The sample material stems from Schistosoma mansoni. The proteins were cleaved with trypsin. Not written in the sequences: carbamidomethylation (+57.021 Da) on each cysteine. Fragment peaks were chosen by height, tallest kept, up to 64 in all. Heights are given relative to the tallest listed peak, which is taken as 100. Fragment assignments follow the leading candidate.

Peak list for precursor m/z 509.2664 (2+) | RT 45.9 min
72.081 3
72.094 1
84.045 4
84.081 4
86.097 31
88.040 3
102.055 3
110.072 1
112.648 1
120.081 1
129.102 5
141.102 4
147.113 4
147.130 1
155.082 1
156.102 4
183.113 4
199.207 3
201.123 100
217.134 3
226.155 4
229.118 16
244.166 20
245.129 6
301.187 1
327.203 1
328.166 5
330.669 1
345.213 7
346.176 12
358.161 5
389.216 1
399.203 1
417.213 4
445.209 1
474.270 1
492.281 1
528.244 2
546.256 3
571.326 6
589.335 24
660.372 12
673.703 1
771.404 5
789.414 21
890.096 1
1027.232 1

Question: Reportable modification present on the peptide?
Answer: No.

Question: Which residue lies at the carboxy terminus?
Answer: Lysine, K.

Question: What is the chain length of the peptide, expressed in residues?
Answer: 9 residues in total.

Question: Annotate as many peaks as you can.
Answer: y1 +K (147.113), y2 +P (244.166), y3 +T (345.213), y4 +F (492.281), y5 +P (589.335), y6 +A (660.372), y7 +E (789.414), b2 +DI (229.118), b3 +E (358.161), y1-H2O (129.102), y2-H2O (226.155), y3-H2O (327.203), y4-H2O (474.270), y5-H2O (571.326), y7-H2O (771.404), a1 (88.040), a2 (201.123), PF-CO internal (217.134), PF internal (245.129), PFT-H2O internal (328.166), PFT internal (346.176), APFT internal (417.213), EAPF internal (445.209), Imm-E-H2O (84.045), Imm-K-NH3 (84.081), Imm-L/I (86.097), Imm-E (102.055), Imm-F (120.081)

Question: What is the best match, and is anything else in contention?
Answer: DIEAPFTPK
Reliability: 99%

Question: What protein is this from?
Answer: cAMP-dependent protein kinase (C7DPD5), residues 309 to 317.

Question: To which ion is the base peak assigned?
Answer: m/z: 201.123 | Ion: a2 | Description: the first 2 residues (DI), charge 1+, minus CO

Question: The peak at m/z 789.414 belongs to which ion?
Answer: m/z 789.414 = y7; the last 7 residues (EAPFTPK), charge 1+.

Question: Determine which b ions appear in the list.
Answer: b2 and b3.